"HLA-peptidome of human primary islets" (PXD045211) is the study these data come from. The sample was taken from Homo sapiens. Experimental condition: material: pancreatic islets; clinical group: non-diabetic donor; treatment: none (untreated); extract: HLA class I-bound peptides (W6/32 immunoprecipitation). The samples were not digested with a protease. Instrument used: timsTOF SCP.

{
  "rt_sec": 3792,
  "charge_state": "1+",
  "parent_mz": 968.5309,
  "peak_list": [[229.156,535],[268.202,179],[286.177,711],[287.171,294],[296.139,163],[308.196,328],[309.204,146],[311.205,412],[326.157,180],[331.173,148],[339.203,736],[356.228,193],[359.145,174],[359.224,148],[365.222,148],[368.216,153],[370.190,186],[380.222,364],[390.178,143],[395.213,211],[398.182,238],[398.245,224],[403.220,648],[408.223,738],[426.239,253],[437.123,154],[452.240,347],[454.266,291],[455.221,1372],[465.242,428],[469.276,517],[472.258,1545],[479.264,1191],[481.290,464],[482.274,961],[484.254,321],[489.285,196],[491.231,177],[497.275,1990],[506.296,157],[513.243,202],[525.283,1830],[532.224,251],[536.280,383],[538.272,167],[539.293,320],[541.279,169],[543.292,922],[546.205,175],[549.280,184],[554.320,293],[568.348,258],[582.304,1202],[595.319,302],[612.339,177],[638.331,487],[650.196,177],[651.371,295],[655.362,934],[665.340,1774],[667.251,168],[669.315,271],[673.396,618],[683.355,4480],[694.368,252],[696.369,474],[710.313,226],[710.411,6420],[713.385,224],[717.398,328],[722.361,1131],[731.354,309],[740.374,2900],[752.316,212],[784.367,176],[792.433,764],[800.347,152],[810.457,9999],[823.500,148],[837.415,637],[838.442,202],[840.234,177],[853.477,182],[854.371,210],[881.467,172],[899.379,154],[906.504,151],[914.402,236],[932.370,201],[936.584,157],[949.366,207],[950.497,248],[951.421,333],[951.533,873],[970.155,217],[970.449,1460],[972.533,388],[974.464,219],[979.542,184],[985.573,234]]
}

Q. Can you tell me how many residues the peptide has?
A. The peptide is 10 residues long.

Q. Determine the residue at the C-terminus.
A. Leucine or isoleucine, L/I.

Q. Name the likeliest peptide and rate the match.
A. SAPGLAWGPL - 99%

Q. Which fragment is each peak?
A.
810.457  y8
683.355  b7
740.374  b8
497.275  b6
525.283  int(PGLAW)
665.340  b7-H2O
472.258  y4
582.304  int(PGLAWG)
479.264  b6-H2O
722.361  b8-H2O
655.362  a7
543.292  y5
408.223  b5-H2O
339.203  int(APGL)
286.177  y3
837.415  b9
229.156  y2
469.276  a6
426.239  b5
950.497  precursor-H2O
398.245  a5